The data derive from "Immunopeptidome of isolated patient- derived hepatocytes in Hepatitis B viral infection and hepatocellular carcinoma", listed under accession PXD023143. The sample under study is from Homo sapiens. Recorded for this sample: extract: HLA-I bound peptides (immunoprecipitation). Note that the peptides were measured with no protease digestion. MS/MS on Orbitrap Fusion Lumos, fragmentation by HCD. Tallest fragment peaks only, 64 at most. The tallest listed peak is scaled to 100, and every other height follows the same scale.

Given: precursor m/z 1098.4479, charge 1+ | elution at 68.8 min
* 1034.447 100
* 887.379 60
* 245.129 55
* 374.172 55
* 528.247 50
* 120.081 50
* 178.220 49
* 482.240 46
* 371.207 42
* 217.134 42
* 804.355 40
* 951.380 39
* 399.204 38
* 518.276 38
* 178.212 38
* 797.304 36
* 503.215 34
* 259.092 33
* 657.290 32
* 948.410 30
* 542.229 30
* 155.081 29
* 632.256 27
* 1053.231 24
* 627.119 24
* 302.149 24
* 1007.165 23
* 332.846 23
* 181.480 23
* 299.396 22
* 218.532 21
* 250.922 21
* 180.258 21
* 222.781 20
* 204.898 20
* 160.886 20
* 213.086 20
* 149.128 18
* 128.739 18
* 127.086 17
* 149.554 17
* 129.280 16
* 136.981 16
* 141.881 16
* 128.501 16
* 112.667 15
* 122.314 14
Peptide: FPGPFEEEM(ox), probability 98%
Calculated mass: 1097.4376 Da; Precursor error: +2.8 ppm; Intensity explained: 49%; Backbone bonds with an ion: 5 of 8
Identified fragments: y6 = 797.304, y8 = 951.380, b2 = 245.129, b3 = 302.149, b4 = 399.204, b7 = 804.355, y8-CH4SO = 887.379, a2 = 217.134, a4 = 371.207, prec-CH4SO = 1034.447, internal-PFE = 374.172, internal-PFEE = 503.215, internal-PGPFE = 528.247, internal-PFEEE = 632.256, internal-PGPFEE = 657.290, immonium F = 120.081